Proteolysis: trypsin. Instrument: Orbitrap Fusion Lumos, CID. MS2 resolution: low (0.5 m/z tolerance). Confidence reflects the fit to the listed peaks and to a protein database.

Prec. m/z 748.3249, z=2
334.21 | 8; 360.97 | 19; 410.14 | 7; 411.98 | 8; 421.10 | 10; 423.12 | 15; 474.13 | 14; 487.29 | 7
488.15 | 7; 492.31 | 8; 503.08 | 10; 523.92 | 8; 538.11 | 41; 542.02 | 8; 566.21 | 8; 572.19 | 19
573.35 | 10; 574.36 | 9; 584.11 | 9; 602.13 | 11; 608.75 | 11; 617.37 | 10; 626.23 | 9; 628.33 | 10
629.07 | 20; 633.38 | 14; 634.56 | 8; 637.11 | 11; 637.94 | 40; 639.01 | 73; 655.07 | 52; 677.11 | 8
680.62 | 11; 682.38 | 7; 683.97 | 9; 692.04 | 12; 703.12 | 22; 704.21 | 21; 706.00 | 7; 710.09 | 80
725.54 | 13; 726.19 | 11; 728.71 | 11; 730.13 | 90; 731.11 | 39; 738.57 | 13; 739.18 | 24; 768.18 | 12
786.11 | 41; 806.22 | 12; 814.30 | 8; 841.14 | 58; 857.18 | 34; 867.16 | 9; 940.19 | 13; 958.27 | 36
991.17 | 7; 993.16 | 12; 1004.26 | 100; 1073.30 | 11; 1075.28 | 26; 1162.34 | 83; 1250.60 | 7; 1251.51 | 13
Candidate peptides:
1) GYISAYMATDM(+15.99)EK (99%)
Mods: oxidation on M11
Chemical formula: C64H98N14O23S2
Monoisotopic mass: 1494.6371 Da
Precursor error: -1.2 ppm
Share of listed intensity explained: 58%
Backbone bonds with an ion: 9 of 12
Precursor neutral mass: 1494.635 Da
Residues whose order the peaks leave open: G1-Y2, M11-K13
Fragment annotation:
1004.26 y8
1162.34 y10
710.09 y6
639.01 y5
841.14 y7
655.07 b6
538.11 y4
786.11 b7
637.94 y11++
958.27 b9
857.18 b8
1075.28 y9
739.18 p-H2O++
423.12 y3
474.13 b5-H2O
940.19 b9-H2O
768.18 b7-H2O
637.11 b6-H2O
1073.30 b10
421.10 b4 or y7++
411.98 y7-H2O++